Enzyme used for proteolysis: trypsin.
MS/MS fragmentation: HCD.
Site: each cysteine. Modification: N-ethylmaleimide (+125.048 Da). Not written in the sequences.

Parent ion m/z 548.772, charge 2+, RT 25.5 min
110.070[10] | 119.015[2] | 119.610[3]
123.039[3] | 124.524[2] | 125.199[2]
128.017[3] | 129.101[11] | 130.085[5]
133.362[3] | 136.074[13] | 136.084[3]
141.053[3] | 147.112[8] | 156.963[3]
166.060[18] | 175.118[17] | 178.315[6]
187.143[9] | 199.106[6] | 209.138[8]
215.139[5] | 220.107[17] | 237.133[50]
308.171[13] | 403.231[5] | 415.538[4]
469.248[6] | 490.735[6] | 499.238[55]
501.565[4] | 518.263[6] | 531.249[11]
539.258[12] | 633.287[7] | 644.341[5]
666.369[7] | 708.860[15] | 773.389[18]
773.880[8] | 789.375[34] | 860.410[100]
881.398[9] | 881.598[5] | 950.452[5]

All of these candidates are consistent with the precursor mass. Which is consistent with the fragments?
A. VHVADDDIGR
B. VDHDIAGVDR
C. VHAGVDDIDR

Best fit: C
In terms of matched b and y ions, the counts are 4 for A, 2 for B and 9 for C.

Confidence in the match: 0.99
Fragment ions: immonium H = 110.07 | y1 = 175.12 | a2 = 209.14 | b2 = 237.13 | b3 = 308.17 | y3 = 403.23 | y9++ = 499.24 | y4 = 518.26 | y5 = 633.29 | y7 = 789.38 | y8 = 860.41